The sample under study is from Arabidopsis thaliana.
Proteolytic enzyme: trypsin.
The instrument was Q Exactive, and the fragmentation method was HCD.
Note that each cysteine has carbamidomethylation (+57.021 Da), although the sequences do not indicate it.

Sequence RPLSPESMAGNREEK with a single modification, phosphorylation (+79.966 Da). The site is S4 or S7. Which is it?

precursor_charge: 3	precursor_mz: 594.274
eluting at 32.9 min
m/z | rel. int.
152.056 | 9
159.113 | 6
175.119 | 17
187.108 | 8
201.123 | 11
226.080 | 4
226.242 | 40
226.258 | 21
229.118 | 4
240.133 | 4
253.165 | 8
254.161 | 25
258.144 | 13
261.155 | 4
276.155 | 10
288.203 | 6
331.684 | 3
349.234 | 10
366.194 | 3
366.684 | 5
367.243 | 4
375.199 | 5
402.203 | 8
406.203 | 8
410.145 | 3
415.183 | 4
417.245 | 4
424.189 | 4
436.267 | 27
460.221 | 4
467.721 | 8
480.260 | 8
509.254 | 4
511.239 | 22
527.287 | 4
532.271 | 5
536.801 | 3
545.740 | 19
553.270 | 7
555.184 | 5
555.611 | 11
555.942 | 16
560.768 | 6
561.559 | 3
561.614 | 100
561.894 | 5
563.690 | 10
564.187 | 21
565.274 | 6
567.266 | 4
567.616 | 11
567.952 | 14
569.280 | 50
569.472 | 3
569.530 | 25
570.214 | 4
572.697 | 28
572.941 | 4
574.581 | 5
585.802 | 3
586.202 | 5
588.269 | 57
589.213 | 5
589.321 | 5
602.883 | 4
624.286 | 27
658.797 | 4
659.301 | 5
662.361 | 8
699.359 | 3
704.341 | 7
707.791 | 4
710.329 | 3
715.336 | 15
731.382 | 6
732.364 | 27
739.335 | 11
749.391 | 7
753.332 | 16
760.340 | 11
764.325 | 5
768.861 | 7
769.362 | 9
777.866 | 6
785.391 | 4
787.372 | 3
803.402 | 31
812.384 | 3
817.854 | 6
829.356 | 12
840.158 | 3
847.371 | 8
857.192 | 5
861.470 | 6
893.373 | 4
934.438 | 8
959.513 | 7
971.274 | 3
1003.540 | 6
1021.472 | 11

S4 carries the modification: RPLS[Phospho]PESMAGNREEK. The site that agrees with y9²⁺ at 511.239, y11²⁺ at 624.286 and b6 at 760.340 is S4 and not S7.

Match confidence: confident, 99%
Assigned peaks: 175.119 (b3-H2O²⁺) | 254.161 (b2) | 258.144 (y2-H2O) | 276.155 (y2) | 331.684 (b6-H3PO4²⁺) | 349.234 (b3-H2O) | 366.684 (y6²⁺) | 367.243 (b3) | 375.199 (b7-H3PO4²⁺) | 402.203 (y7²⁺) | 415.183 (b7-H2O²⁺) | 424.189 (b7²⁺) | 436.267 (b4-H3PO4) | 467.721 (y8²⁺) | 511.239 (y9²⁺) | 561.614 (prec-H3PO4³⁺) | 588.269 (prec-H2O³⁺) | 624.286 (y11²⁺) | 658.797 (y12-H3PO4²⁺) | 659.301 (y12-H3PO4²⁺ isotope) | 662.361 (b6-H3PO4) | 704.341 (b13-H3PO4²⁺) | 707.791 (y12²⁺) | 715.336 (y6-NH3) | 732.364 (y6) | 749.391 (b7-H3PO4) | 753.332 (b13²⁺) | 760.340 (b6) | 764.325 (y13²⁺) | 768.861 (b14-H3PO4²⁺) | 769.362 (b14-H3PO4²⁺ isotope) | 785.391 (y7-H2O) | 803.402 (y7) | 817.854 (b14²⁺) | 829.356 (b7-H2O) | 847.371 (b7) | 934.438 (y8) | 1021.472 (y9)